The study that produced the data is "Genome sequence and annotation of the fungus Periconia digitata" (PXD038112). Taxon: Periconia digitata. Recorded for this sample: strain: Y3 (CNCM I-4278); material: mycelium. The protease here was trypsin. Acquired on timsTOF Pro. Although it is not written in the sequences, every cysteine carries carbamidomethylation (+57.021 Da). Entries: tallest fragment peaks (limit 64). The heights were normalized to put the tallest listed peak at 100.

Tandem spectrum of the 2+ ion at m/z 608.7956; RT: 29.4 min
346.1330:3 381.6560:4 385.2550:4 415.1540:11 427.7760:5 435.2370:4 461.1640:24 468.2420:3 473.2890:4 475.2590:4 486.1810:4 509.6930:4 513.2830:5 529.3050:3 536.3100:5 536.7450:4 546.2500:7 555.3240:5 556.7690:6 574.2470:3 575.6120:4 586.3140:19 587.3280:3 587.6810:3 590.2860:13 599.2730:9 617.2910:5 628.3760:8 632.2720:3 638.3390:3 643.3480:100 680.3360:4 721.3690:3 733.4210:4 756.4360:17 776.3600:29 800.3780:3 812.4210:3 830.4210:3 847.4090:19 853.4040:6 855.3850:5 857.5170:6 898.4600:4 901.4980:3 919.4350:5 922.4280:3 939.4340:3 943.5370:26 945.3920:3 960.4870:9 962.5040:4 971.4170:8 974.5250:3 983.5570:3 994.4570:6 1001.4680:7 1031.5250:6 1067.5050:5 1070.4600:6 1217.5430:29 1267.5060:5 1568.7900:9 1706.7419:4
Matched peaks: y3 385.2550, y5 529.3050, y7 643.3480, y8 756.4360, b3 346.1330, b4 461.1640, b5 574.2470, a5 546.2500
Call: (-17.03)-QYADIGGGSPIR - fairly high, 90%
Molecular formula: C53H81N15O18
Theoretical neutral mass: 1215.5884 Da
Bond coverage: 5 of 11
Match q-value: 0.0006
From protein: Ferrochelatase (PDIGIT_LOCUS7558, A0A9W4UGC4)
Location: 107-118
Organism: Periconia digitata
Measured neutral mass: 1215.577 Da